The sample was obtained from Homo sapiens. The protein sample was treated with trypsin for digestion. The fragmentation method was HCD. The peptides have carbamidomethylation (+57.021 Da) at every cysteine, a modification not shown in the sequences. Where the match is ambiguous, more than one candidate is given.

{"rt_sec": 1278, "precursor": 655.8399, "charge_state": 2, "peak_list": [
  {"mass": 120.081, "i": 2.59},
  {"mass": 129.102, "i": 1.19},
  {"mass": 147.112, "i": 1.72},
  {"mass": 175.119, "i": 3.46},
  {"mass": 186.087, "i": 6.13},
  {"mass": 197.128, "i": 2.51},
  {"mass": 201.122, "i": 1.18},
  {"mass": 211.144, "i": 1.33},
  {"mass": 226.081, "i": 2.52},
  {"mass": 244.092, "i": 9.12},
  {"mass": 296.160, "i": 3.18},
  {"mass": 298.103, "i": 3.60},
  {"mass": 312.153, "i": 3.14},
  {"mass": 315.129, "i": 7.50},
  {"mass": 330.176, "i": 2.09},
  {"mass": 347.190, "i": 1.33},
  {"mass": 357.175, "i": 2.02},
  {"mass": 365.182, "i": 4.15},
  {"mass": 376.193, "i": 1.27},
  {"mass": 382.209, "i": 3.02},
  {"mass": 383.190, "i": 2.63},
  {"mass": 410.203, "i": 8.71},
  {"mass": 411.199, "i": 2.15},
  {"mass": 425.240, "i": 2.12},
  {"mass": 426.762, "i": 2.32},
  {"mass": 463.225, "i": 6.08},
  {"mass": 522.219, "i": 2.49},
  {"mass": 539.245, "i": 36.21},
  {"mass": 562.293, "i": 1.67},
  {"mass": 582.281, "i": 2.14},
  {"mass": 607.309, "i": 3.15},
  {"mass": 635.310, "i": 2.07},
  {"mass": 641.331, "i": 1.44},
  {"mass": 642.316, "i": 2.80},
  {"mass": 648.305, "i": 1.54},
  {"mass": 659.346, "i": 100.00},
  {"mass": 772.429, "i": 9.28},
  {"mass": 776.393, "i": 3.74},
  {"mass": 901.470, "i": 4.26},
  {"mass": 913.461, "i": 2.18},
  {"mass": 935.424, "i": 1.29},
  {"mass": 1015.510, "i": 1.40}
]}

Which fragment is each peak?
mz,ion
175.119,y1 +R
376.193,y3 +SN
463.225,y4 +S
562.293,y5 +V
659.346,y6 +P
330.176,y6(2+)
772.429,y7 +I
901.470,y8 +E
1015.510,y9 +N
296.160,b3 +(-17.03)-QIA
410.203,b4 +N
539.245,b5 +E
641.331,y6-H2O
642.316,y6-NH3
522.219,b5-NH3
197.128,a2
382.209,a4
186.087,internal-AN
211.144,internal-IP
226.081,internal-NE-H2O
244.092,internal-NE
315.129,internal-ANE
357.175,internal-NEI

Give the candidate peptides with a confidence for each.
(-17.03)-QIANEIPVSSNR
Conf.: 0.99

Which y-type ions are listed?
y1, y3, y4, y5, y6, y7, y8 and y9.

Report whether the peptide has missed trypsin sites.
No.